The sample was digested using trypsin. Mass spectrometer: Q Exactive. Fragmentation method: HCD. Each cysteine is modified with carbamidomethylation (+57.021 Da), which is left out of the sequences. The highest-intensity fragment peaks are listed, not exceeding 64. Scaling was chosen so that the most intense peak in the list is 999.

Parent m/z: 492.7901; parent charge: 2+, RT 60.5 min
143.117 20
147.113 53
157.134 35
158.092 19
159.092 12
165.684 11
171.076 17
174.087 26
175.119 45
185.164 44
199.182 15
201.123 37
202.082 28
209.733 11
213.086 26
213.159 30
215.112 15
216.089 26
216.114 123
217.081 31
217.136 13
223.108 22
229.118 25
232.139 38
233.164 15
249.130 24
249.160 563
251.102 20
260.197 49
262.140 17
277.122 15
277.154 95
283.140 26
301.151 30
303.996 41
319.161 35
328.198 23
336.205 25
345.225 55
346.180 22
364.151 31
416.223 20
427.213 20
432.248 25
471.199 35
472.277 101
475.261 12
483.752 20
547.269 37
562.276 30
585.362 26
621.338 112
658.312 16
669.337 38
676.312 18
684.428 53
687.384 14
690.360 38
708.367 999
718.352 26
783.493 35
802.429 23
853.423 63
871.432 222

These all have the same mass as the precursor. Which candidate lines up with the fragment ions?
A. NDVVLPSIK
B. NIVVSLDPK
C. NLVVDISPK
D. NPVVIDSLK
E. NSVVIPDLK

The answer is NSVVIPDLK, option E.

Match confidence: near certain
Annotation: {"y1": 147.113, "y2": 260.197, "y4": 472.277, "y5": 585.362, "y6": 684.428, "y7": 783.493, "b2": 202.082, "b3": 301.151, "b3-H2O": 283.140, "a2": 174.087}
Probable second peptide in the scan: VVHAFDMEDLGDK [z=3] - y2 262.140, y3 319.161, b3 336.205, y4 432.248, y5 547.269, b6 669.337, y6 676.312